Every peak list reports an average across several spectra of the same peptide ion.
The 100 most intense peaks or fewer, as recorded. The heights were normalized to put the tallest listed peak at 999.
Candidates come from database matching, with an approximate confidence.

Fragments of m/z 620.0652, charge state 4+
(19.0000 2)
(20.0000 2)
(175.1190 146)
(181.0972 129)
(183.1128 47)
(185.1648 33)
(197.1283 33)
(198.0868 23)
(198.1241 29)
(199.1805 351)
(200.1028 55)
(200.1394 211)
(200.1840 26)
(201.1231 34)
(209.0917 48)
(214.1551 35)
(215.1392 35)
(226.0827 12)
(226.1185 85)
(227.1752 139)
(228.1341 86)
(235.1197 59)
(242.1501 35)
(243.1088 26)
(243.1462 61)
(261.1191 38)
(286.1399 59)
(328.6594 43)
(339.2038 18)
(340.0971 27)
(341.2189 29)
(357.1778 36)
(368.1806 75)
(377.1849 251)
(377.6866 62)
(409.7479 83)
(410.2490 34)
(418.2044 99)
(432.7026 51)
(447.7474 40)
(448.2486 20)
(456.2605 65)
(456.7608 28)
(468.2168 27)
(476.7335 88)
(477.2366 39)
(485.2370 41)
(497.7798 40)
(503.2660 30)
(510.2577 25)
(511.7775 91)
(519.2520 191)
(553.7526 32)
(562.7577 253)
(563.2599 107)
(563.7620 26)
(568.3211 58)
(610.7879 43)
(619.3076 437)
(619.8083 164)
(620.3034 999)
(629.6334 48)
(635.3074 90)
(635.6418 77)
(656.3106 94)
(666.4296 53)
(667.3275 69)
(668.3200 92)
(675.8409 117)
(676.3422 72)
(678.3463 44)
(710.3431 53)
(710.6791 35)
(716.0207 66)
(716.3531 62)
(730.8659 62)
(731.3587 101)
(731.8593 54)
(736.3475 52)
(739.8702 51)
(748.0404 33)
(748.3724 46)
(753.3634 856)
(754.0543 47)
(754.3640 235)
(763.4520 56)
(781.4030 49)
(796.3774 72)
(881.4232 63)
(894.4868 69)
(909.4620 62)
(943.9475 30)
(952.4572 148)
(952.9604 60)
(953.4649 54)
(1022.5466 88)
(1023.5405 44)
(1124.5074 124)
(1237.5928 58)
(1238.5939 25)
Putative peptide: ILNKPMNM(cam)QLLGDAQPHTGGER (0.50); alternatively ILNKPM(cam)NMQLLGDAQPHTGGER (0.40)
Positional isomers that this scan does not fully resolve.
Peak annotations (top candidate): 175.1190 [y1], 181.0972 [y3²⁺], 198.1241 [internal-QP-CO], 199.1805 [a2], 200.1028 [internal-AQ], 200.1394 [internal-LN-CO], 200.1840 [a2 iso1], 214.1551 [internal-QL-CO], 226.1185 [internal-QP], 227.1752 [b2], 228.1341 [internal-LN], 235.1197 [internal-PH], 242.1501 [internal-QL], 243.1462 [internal-NK], 286.1399 [internal-LGD], 328.6594 [y6²⁺], 341.2189 [b3], 357.1778 [internal-LGDA], 368.1806 [y7-H2O²⁺], 377.1849 [y7²⁺], 377.6866 [y7²⁺ iso1], 418.2044 [y4], 432.7026 [y8-NH3²⁺], 468.2168 [y9-NH3²⁺], 476.7335 [y9²⁺], 477.2366 [y9²⁺ iso1], 519.2520 [y5], 553.7526 [y11-H2O²⁺], 562.7577 [y11²⁺], 563.2599 [y11²⁺ iso1], 563.7620 [y11²⁺ iso2], 610.7879 [y12-NH3²⁺], 656.3106 [y6], 667.3275 [y13-NH3²⁺], 675.8409 [y13²⁺], 676.3422 [y13²⁺ iso1], 730.8659 [y14-H2O²⁺], 731.3587 [y14-NH3²⁺], 731.8593 [y14-NH3²⁺ iso1], 739.8702 [y14²⁺], 753.3634 [y7], 754.3640 [y7 iso1], 881.4232 [y8], 952.4572 [y9], 953.4649 [y9 iso1], 1124.5074 [y11], 1237.5928 [y12], 1238.5939 [y12 iso1]

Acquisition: The biological material was derived from Escherichia coli. How were the ions fragmented? By HCD.